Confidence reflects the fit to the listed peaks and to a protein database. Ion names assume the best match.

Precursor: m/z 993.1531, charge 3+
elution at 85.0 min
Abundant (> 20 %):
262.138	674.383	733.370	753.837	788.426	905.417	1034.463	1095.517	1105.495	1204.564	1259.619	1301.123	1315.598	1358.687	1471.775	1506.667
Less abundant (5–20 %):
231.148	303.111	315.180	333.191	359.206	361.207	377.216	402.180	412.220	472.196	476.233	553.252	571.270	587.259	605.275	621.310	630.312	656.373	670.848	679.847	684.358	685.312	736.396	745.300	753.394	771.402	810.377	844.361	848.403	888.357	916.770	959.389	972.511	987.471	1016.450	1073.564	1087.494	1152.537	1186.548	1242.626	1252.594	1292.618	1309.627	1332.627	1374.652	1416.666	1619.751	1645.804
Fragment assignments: 1105.495 is y(10); 1506.667 is y(13); 1358.687 is b(13); 905.417 is y(8); 1204.564 is y(11); 1259.619 is b(12); 1471.775 is b(14); 1034.463 is y(9); 1095.517 is y(20)++; 788.426 is b(7); 1301.123 is y(24)++; 733.370 is y(6); 674.383 is b(6); 753.837 is y(13)++; 262.138 is y(2); 1315.598 is y(12)-NH3; 1619.751 is y(14); 377.216 is b(3); 303.111 is internal-C[Propionamide]Q; 1332.627 is y(12); 630.312 is b(12)++; 679.847 is b(13)++; 476.233 is y(4); 361.207 is y(3); 1152.537 is y(21)++; 1087.494 is y(10)-H2O; 412.220 is internal-PTVN; 771.402 is b(7)-NH3; 553.252 is y(10)++; 605.275 is y(5); 402.180 is internal-C[Propionamide]QV; 810.377 is y(14)++; 571.270 is internal-PSTGEV; 987.471 is p-NH3+++; 656.373 is b(6)-H2O; 972.511 is b(9); 1416.666 is y(26)-NH3++; 1252.594 is y(23)++; 1016.450 is y(9)-H2O; 1073.564 is b(10); 621.310 is b(12)-H2O++; 1645.804 is b(15); 587.259 is y(5)-H2O; 1374.652 is y(25)++; 916.770 is y(25)+++; 1186.548 is y(11)-H2O; 670.848 is b(13)-H2O++; 848.403 is y(7); 736.396 is b(14)++; 359.206 is b(3)-H2O
Peptide call: KTFPTVNPSTGEVIC[Propionamide]QVAEGDKEDVDK
Assignment confidence: high, 90%
Modified residues: propionamide on C15 | Mass error: -0.4 ppm | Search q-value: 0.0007 | From protein: Aldehyde dehydrogenase, mitochondrial (ALDH2, P05091) | Species: Homo sapiens | Observed mass: 2976.437 Da | Residues the ladder does not order: K1-T2, T5-V6, P8-S9, G11-E12, D26-K27

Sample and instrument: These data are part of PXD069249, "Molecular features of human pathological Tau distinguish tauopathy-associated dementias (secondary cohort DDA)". organism=Homo sapiens. Experimental condition: material: brain tissue, Brodmann area 39; extract: sarkosyl-insoluble fraction; clinical group: progressive supranuclear palsy. The digestion used trypsin. Which instrument and fragmentation? Q Exactive HF and HCD.